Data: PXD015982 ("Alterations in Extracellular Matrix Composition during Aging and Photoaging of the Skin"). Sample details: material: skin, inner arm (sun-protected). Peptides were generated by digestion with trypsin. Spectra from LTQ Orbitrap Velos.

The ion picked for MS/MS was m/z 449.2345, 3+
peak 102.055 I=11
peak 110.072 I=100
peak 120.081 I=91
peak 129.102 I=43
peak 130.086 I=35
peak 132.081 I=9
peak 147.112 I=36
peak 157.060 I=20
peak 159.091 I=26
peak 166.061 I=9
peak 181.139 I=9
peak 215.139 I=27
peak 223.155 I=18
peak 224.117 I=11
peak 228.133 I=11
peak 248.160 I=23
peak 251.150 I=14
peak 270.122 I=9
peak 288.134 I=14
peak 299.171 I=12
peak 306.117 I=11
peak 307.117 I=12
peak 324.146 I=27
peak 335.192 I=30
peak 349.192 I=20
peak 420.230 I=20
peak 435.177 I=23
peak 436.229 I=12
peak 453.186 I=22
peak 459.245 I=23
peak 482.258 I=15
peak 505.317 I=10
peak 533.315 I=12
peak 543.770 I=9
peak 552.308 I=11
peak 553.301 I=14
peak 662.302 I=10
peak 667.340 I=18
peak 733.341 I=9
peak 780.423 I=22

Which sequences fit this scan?
1. IEWHLNAFSTK | secure

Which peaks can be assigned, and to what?
102.055	immonium E
110.072	immonium H
120.081	immonium F
129.102	y1-H2O
130.086	y1-NH3
147.112	y1
215.139	a2
223.155	internal-HL-CO
228.133	internal-LN
248.160	y2
251.150	internal-HL
299.171	internal-LNA
324.146	internal-WH
335.192	y3
435.177	internal-EWH-H2O
436.229	internal-HLNA
453.186	internal-EWH
459.245	y8^2+
482.258	y4
543.770	y9-NH3^2+
553.301	y5
667.340	y6
780.423	y7

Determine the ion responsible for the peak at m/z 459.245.
m/z 459.245 corresponds to y8^2+, i.e. the last 8 residues (HLNAFSTK), charge 2+.

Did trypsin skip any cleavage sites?
Missed cleavages: none.

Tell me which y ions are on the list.
y1, y2, y3, y4, y5, y6, y7 and y8.